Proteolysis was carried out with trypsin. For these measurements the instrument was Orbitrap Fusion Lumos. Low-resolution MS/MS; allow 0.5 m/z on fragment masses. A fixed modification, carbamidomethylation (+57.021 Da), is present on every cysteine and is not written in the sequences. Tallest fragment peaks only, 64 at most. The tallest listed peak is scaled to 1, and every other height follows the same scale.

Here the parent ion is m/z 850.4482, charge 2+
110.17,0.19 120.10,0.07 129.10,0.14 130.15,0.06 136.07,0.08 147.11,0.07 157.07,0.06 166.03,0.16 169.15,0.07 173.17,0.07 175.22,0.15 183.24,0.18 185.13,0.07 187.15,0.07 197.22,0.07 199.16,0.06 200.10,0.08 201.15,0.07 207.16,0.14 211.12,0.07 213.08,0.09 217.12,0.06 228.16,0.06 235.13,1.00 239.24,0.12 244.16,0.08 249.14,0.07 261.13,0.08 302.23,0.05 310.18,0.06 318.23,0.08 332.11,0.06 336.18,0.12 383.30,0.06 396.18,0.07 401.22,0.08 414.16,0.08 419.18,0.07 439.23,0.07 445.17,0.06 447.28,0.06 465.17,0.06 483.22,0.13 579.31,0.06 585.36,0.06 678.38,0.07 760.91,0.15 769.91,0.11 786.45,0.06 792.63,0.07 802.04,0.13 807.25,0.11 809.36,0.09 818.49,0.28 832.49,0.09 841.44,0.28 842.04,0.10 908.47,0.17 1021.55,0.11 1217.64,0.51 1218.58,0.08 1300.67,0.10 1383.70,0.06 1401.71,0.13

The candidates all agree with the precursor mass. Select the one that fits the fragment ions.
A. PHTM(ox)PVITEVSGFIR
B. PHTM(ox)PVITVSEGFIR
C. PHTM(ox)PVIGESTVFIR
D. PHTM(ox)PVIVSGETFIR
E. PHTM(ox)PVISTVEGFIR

A
Matched fragment ions of the b and y series: 13 for A, 11 for B, 9 for C, 10 for D and 9 for E.

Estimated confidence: 99%
Annotation: y_1 at 175.22, y_5 at 579.31, y_6 at 678.38, y_8 at 908.47, y_9 at 1021.55, y_11 at 1217.64, y_14++ at 802.04, b_2 at 235.13, b_3 at 336.18, b_4 at 483.22, y_1-H2O at 157.07, b_2-H2O at 217.12, b_3-H2O at 318.23, b_4-H2O at 465.17, a_2 at 207.16, precursor-H2O++ at 841.44, immonium H at 110.17, immonium F at 120.10, y_11 iso1 at 1218.58